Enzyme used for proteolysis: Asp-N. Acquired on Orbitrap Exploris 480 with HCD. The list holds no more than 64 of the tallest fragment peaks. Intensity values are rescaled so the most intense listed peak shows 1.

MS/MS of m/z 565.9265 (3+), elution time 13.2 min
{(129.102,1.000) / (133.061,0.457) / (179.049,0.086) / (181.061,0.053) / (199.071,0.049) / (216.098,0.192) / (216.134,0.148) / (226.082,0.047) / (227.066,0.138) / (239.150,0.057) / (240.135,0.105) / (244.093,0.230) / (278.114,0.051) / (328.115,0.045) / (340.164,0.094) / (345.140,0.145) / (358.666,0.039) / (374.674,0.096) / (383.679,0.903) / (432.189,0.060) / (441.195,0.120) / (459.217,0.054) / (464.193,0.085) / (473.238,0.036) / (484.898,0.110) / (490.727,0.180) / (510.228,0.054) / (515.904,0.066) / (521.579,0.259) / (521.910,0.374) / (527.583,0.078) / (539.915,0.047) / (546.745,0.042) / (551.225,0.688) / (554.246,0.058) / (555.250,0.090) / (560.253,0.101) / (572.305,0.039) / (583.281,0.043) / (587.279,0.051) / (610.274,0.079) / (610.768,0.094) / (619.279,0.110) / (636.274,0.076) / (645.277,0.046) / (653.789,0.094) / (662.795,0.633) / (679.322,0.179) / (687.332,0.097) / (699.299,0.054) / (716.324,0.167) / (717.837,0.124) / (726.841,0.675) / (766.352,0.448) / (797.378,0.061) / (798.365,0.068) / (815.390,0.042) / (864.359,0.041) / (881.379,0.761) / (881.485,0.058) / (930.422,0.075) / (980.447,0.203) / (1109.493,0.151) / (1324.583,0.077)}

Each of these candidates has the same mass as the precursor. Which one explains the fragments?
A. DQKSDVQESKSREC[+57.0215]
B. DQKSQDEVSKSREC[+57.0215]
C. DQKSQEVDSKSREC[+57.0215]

C

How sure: very high, 99%
Ion assignments: [(179.05, "y1"), (464.19, "y3"), (551.23, "y4"), (679.32, "y5"), (340.16, "y5²⁺"), (766.35, "y6"), (383.68, "y6²⁺"), (881.38, "y7"), (441.20, "y7²⁺"), (980.45, "y8"), (490.73, "y8²⁺"), (1109.49, "y9"), (555.25, "y9²⁺"), (619.28, "y10²⁺"), (1324.58, "y11"), (662.80, "y11²⁺"), (726.84, "y12²⁺"), (484.90, "y12³⁺"), (527.58, "y13³⁺"), (244.09, "b2"), (459.22, "b4"), (587.28, "b5"), (716.32, "b6"), (358.67, "b6²⁺"), (815.39, "b7"), (930.42, "b8"), (374.67, "y6-H2O²⁺"), (864.36, "y7-NH3"), (432.19, "y7-H2O²⁺"), (610.27, "y10-H2O²⁺"), (610.77, "y10-NH3²⁺"), (653.79, "y11-H2O²⁺"), (717.84, "y12-H2O²⁺"), (226.08, "b2-H2O"), (227.07, "b2-NH3"), (699.30, "b6-NH3"), (797.38, "b7-H2O"), (798.37, "b7-NH3"), (216.10, "a2"), (560.25, "prec-NH3³⁺"), (216.13, "KS internal"), (345.14, "SQE internal"), (473.24, "KSQE internal")]